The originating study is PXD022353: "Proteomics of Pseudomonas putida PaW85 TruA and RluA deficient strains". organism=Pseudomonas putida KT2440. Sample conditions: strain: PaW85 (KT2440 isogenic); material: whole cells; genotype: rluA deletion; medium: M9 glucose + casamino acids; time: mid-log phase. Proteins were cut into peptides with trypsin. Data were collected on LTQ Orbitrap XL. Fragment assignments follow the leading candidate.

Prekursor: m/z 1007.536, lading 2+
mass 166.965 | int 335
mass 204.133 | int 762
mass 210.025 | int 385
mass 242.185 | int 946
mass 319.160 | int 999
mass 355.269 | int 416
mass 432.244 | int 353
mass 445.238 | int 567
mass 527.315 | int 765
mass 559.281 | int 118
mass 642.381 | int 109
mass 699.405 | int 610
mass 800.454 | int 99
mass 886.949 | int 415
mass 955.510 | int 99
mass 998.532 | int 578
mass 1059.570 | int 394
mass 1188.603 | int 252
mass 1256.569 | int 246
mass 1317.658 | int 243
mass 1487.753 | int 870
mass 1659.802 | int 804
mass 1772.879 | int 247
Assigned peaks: y2 (204.133), b2 (242.185), y3 (319.160), b3 (355.269), y4 (432.244), b5 (527.315), y6 (642.381), y7 (699.405), y8 (800.454), y18^2 (886.949), b9 (955.510), precursor-H2O^2 (998.532), y11 (1059.570), y12 (1188.603), y13 (1317.658), y15 (1487.753), y17 (1659.802), y18 (1772.879)
Proposed peptide: LKIGN[Deamidated]GLEEGTTTGPLIDGK
Chance of being right: 99%
Elemental formula: C87H148N22O32
Monoisotopic mass: 2013.0630 Da
Bonds covered: 12 of 19
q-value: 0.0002
Precursor neutral mass: 2013.057 Da
Residues the ladder does not order: L1-K2, G4-N5, G6-L7, G10-T12, P15-L16, G19-K20